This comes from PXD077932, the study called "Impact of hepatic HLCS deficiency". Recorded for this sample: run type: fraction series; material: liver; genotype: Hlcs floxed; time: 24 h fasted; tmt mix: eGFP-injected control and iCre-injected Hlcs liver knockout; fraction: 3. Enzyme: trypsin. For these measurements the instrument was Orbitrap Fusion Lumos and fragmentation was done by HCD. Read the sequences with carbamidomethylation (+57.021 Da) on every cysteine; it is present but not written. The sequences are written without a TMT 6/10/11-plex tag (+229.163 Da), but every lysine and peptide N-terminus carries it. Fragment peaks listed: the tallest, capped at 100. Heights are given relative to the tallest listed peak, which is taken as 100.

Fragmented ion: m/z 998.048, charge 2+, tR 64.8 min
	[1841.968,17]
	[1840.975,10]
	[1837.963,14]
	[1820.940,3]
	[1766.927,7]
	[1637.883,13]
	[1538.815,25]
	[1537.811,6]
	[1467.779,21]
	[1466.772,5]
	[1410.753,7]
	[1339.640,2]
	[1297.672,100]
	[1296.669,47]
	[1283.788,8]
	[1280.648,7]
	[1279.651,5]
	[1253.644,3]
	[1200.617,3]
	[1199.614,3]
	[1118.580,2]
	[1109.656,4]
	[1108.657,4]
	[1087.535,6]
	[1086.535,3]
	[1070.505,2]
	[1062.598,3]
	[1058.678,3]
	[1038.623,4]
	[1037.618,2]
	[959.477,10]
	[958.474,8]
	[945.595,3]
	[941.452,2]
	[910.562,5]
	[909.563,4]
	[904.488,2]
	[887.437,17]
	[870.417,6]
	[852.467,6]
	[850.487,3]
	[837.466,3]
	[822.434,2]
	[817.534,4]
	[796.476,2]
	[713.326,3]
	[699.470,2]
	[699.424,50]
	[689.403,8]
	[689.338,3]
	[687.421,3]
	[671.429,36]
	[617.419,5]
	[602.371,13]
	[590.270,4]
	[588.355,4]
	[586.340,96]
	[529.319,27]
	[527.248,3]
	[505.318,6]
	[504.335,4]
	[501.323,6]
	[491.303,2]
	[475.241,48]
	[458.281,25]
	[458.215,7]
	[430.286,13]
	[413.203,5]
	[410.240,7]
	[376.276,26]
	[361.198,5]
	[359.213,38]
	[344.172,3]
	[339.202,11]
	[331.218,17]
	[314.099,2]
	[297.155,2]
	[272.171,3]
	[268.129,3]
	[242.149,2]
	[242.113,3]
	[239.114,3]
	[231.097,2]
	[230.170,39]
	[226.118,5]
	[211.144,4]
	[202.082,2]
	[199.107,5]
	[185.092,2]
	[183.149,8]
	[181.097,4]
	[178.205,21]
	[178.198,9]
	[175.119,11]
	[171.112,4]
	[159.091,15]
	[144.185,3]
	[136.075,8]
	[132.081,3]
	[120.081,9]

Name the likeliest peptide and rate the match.
1. EVAGIPLQAPTVDNWR | 99%

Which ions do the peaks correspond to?
mz,ion
159.091,W immonium
171.112,internal VA
175.119,y1
181.097,internal PT-H2O
183.149,internal IP-CO
199.107,internal PT
211.144,internal IP
230.170,intact tag
242.149,internal LQ
297.155,internal QAP
331.218,a1
339.202,internal PLQ
344.172,y2-NH3
359.213,b1
361.198,y2
410.240,internal PLQA
413.203,internal PTVD
430.286,a2
458.215,y3-NH3
458.281,b2
475.241,y3
501.323,a3
527.248,internal PTVDN
529.319,b3
586.340,b4
590.270,y4
671.429,a5
689.338,y5
699.424,b5
713.326,internal PTVDNW
796.476,b6
870.417,y7-NH3
887.437,y7
909.563,b7
941.452,y8-NH3
958.474,y8
1037.618,b8
1086.535,y9
1108.657,b9
1109.656,b9 M+1
1199.614,y10
1200.617,y10 M+1
1279.651,y11-NH3
1280.648,y11-NH3 M+1
1296.669,y11
1466.772,y13
1537.811,y14

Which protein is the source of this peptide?
Sulfotransferase 1C2 (Sult1c2, Q9D939), residues 15 to 30.

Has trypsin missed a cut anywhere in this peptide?
Zero.

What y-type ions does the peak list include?
y1, y2, y3, y4, y5, y7, y8, y9, y10, y11, y13 and y14.

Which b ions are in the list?
b1, b2, b3, b4, b5, b6, b7, b8 and b9.